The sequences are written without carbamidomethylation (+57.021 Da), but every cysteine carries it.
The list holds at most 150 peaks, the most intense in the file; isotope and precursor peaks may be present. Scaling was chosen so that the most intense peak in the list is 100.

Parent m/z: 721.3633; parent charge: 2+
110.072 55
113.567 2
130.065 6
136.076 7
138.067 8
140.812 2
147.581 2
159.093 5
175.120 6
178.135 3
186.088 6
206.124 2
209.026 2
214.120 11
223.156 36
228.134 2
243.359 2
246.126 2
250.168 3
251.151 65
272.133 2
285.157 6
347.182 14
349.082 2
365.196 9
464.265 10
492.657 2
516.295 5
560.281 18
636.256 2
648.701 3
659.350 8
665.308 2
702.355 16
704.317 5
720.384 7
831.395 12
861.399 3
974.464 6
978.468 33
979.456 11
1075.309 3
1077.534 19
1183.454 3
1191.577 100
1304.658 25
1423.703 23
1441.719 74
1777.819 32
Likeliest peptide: HLNVFEGEQVNR (firm, 99%)
PTMs: none
Molecular formula: C62H96N20O20
Calculated mass: 1440.7110 Da
Error: +0.7 ppm
Share of listed intensity explained: 72%
Bonds covered: 8 of 11
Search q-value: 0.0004
Precursor neutral mass: 1440.712 Da
Stretches of unproven order: G7-E8, Q9-N11
Peak assignments: imm(H) 110.072, y1 175.120, internal NV 214.120, a2 223.156, internal LN 228.134, b2 251.151, y2-NH3 272.133, b3-H2O 347.182, b3 365.196, b4 464.265, y4 516.295, y6 702.355, y7 831.395, y8 978.468, y9 1077.534, y10 1191.577, y11 1304.658, p 1441.719

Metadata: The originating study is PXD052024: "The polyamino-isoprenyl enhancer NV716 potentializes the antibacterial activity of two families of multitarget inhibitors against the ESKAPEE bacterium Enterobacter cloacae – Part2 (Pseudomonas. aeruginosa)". Taxonomy: Pseudomonas aeruginosa BWHPSA046. Experimental condition: strain: PAO1; material: total cell lysate; extract: streptavidin enrichment of desthiobiotin-clicked proteins. The protease here was trypsin. The instrument used was Q Exactive Plus. Multiply charged fragments may be listed at their singly charged m/z, since the data were charge-deconvoluted.